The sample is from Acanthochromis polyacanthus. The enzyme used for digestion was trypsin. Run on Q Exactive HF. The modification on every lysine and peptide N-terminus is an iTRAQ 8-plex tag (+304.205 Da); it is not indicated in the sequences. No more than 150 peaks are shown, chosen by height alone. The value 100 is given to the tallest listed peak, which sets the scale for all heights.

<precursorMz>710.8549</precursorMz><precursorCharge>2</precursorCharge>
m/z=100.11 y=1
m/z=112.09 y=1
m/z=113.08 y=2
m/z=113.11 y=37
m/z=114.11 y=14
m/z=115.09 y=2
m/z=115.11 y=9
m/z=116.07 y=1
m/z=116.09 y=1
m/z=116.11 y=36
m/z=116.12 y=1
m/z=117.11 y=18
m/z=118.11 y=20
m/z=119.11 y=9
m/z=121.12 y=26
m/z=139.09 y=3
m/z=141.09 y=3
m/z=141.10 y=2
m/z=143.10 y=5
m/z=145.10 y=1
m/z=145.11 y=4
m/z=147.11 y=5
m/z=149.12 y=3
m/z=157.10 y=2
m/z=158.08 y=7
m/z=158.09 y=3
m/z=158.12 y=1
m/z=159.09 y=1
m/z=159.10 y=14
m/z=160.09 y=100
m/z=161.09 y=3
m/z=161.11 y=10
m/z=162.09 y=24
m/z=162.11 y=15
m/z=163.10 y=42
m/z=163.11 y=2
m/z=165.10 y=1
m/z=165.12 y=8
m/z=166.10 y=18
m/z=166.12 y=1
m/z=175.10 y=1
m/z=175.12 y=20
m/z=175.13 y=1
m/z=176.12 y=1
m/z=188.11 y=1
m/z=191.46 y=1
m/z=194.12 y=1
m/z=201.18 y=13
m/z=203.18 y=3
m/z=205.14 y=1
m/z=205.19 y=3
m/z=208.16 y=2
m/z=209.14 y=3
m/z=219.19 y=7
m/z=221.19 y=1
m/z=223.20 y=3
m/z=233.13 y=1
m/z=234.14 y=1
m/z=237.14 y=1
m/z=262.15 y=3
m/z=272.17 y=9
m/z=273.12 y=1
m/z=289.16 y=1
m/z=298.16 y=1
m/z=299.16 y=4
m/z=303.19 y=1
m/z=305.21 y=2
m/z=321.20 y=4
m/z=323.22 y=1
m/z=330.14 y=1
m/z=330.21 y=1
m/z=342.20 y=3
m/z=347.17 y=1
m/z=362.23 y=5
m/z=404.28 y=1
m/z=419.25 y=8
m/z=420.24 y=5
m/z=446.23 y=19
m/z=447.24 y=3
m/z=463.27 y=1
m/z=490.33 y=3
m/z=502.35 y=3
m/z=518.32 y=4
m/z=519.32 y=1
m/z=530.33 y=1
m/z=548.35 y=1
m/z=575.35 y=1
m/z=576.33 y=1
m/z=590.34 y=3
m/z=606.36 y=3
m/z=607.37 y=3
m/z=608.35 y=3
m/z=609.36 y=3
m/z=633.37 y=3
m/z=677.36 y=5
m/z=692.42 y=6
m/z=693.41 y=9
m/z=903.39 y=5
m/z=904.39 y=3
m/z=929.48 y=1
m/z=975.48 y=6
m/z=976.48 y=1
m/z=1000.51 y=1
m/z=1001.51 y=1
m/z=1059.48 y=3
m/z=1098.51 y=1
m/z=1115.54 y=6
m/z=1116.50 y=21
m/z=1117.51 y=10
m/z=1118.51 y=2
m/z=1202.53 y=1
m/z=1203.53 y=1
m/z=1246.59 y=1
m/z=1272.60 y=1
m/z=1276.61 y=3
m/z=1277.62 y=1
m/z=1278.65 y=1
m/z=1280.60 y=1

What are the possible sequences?
GGVGGGGGGDVGDR
Match confidence: almost certain

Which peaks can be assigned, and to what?
112.09 (immonium R-17) | 113.11 (reporter ion) | 114.11 (reporter ion) | 115.11 (reporter ion) | 116.11 (reporter ion) | 116.12 (reporter ion) | 117.11 (reporter ion) | 118.11 (reporter ion) | 119.11 (reporter ion) | 121.12 (reporter ion) | 158.09 (y(1)-17) | 175.12 (y(1)) | 273.12 (y(2)-17) | 305.21 (intact tag) | 330.14 (y(3)-17) | 347.17 (y(3)) | 362.23 (b(1)) | 419.25 (b(2)) | 446.23 (y(4)) | 447.24 (y(4) iso1) | 490.33 (a(3)) | 518.32 (b(3)) | 519.32 (b(3) iso1) | 575.35 (b(4)) | 903.39 (y(11)) | 904.39 (y(11) iso1) | 975.48 (b(10)) | 976.48 (b(10) iso1) | 1059.48 (y(13)) | 1246.59 (b(13))

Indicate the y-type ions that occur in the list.
y1, y3, y4, y11 and y13.

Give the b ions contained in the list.
b1, b2, b3, b4, b10 and b13.